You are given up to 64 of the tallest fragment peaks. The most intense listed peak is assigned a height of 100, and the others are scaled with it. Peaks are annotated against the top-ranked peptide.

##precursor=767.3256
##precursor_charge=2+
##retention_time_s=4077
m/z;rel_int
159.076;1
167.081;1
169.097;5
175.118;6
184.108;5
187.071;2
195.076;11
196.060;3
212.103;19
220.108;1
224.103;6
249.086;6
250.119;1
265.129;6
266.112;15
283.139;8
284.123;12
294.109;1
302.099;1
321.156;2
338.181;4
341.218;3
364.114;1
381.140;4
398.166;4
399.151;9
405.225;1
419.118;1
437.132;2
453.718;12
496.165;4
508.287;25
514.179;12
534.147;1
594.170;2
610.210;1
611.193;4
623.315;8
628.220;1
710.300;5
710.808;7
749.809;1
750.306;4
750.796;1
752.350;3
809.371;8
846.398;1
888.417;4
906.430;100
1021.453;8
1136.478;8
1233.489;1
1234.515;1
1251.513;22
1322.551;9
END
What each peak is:
906.43,y8
508.29,y4
1251.51,y11
212.10,b2
266.11,b3-17
514.18,int. PADDD
284.12,int. PAD
453.72,y8(2+)
195.08,b2-17
399.15,int. PADD
1322.55,y12
1021.45,y9
283.14,b3
623.32,y5
1136.48,y10
809.37,y7
710.81,y13(2+) M+1
265.13,b3-18
175.12,y1
710.30,y13(2+)
184.11,a2
169.10,int. PA
888.42,y8-18
496.17,b5-17
398.17,b4
611.19,b6-17
381.14,b4-17
338.18,y2
752.35,y6
321.16,y2-17
187.07,int. AD
628.22,b6
1233.49,y11-18
610.21,b6-18
302.10,int. ADD
159.08,int. AD-28
Sequence: NPADDDPGEDGLYR
Conf.: high, 99%
Modified residues: none
Formula: C63H92N18O27
Theoretical neutral mass: 1532.6379 Da
Error: -0.8 ppm
Matched intensity: 90%
Bond coverage: 12 of 13
Neutral mass: 1532.637 Da

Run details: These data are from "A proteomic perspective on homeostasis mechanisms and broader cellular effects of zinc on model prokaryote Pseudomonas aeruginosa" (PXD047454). Origin (species): Pseudomonas aeruginosa PAO1. Experimental condition: material: cells; medium: M9 minimal medium; time: 16 h (mid-log phase). The proteins had been digested by trypsin. Spectra from Q Exactive.